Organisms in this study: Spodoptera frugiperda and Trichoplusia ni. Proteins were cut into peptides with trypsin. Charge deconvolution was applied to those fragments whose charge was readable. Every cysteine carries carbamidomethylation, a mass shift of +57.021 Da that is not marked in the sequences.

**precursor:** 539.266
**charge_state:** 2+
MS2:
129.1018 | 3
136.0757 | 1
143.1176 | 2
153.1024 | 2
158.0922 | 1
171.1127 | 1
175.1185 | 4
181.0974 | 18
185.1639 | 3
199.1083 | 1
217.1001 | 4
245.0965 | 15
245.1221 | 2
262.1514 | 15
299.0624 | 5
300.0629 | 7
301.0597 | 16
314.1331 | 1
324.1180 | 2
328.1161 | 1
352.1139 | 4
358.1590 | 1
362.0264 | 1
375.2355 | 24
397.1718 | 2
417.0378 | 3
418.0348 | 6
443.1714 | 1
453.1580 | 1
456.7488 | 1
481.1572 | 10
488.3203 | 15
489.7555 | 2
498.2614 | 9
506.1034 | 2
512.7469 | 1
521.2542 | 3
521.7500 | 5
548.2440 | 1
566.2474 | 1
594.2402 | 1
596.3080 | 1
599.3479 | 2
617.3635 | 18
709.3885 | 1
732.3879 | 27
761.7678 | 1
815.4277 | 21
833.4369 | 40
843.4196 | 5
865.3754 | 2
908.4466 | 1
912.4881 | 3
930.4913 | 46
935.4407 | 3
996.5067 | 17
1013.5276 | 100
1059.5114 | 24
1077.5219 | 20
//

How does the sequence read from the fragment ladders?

A neutral mass of 1076.517 Da follows from the precursor at m/z 539.266 with charge 2+.

The y series goes from the C-terminus, and its starting value is water plus a proton (19.018):
y1 175.1185: +156.1007 = R
y2 262.1514: +87.0329 = S
y3 375.2355: +113.0841 = L/I
y4 488.3203: +113.0848 = L/I
y5 617.3635: +129.0432 = E
y6 732.3879: +115.0244 = D
y7 833.4369: +101.0490 = T
y8 930.4913: +97.0544 = P
From the final y ion to the full peptide (MH+): 147.03 = M(+15.99)

The peptide that matches is M[+15.9949]PTDEIISR, with a calculated mass of 1076.517 Da. These steps cannot tell L from I.

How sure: 0.99
Ion assignments: 158.09 is y1-NH3+ | 171.11 is PT-CO internal | 175.12 is y1+ | 181.10 is b2-CH4SO+ | 199.11 is PT internal | 217.10 is a2+ | 245.10 is b2+ | 245.12 is y2-NH3+ | 262.15 is y2+ | 314.13 is PTD internal | 358.16 is DEI internal | 375.24 is y3+ | 397.17 is b4-CH4SO+ | 488.32 is y4+ | 599.35 is y5-H2O+ | 617.36 is y5+ | 732.39 is y6+ | 815.43 is y7-H2O+ | 833.44 is y7+ | 912.49 is y8-H2O+ | 930.49 is y8+ | 1077.52 is precursor+